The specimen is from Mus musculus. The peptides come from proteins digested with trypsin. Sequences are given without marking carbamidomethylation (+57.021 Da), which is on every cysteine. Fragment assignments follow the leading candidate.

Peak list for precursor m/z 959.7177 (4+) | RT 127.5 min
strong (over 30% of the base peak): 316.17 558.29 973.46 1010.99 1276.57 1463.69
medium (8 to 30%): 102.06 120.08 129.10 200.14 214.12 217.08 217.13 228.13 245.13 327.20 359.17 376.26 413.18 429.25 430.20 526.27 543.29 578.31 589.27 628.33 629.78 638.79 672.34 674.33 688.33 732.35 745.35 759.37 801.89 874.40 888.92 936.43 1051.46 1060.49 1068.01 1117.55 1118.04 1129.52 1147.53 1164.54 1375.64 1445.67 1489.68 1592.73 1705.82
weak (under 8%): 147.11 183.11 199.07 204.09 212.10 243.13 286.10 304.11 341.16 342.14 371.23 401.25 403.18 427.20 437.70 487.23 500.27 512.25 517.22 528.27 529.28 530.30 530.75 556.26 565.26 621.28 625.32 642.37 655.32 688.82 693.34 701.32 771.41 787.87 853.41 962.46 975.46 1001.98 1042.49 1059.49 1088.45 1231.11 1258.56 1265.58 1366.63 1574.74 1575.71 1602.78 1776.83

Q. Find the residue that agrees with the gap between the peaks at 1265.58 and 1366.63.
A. For a gap of 101.05, the match is threonine (T), with residue mass 101.05.

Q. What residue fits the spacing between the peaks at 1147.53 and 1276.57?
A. Gap of 129.04 observed, consistent with residue mass 129.04 for glutamate (E).

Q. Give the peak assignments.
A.
147.11	y1
376.26	y3
578.31	y5
693.34	y6
936.43	y8
1051.46	y9
1164.54	y10
1265.58	y11
1366.63	y12
1463.69	y13
732.35	y13(2+)
1592.73	y14
1705.82	y15
853.41	y15(2+)
1776.83	y16
888.92	y16(2+)
962.46	y17(2+)
1010.99	y18(2+)
674.33	y18(3+)
1068.01	y19(2+)
1117.55	y20(2+)
1231.11	y22(2+)
371.23	b3
500.27	b4
628.33	b5
759.37	b6
874.40	b7
437.70	b7(2+)
973.46	b8
487.23	b8(2+)
1060.49	b9
530.75	b9(2+)
1147.53	b10
1276.57	b11
638.79	b11(2+)
1375.64	b12
688.33	b12(2+)
1489.68	b13
745.35	b13(2+)
1602.78	b14
801.89	b14(2+)
129.10	y1-H2O
403.18	y7-NH3(2+)
517.22	y9-H2O(2+)
1445.67	y13-H2O
1575.71	y14-NH3
787.87	y14-H2O(2+)
1001.98	y18-H2O(2+)
1059.49	y19-NH3(2+)
1042.49	b9-H2O
1129.52	b10-H2O
565.26	b10-H2O(2+)
1258.56	b11-H2O
629.78	b11-H2O(2+)
199.07	int(SE-H2O)
200.14	int(NI-CO)
212.10	int(NP)
214.12	int(VN)
217.08	int(SE)
217.13	int(PF-CO)
228.13	int(NI)
243.13	int(EL)
245.13	int(PF)
286.10	int(SSE-H2O)
304.11	int(SSE)
316.17	int(PFA)
327.20	int(VNI)
359.17	int(NPF)
429.25	int(PFAL)
528.27	int(PTTLD)
558.29	int(PFALE)
102.06	immonium E
120.08	immonium F

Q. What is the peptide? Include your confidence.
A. KELEQMDVSSEVNIVNPFALEPTTLDNEDSDTKK - 0.99